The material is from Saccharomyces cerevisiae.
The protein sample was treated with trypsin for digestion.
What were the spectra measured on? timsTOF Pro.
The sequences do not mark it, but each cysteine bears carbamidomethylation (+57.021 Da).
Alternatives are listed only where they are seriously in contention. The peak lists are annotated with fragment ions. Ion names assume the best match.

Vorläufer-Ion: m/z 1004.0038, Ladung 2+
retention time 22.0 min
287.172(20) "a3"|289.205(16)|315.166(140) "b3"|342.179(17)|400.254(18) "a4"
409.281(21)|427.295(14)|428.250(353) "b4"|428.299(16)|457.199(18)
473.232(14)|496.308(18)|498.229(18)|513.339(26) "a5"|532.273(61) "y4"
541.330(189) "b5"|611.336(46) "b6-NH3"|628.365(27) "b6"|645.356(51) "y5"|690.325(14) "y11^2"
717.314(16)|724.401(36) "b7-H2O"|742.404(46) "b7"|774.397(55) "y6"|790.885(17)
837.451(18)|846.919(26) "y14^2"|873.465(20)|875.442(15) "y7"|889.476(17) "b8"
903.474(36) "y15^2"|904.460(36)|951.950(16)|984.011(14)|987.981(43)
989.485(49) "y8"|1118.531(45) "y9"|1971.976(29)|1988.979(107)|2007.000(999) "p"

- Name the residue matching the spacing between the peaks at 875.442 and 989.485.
  The interval measures 114.043 and matches asparagine (N), residue mass 114.043.

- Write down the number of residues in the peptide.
  17 residues.

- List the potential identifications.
  NSLLLSNFENTEIDEIR
Estimated confidence: 99%

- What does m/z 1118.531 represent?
  At m/z 1118.531: y9, corresponding to the last 9 residues (ENTEIDEIR), charge 1+.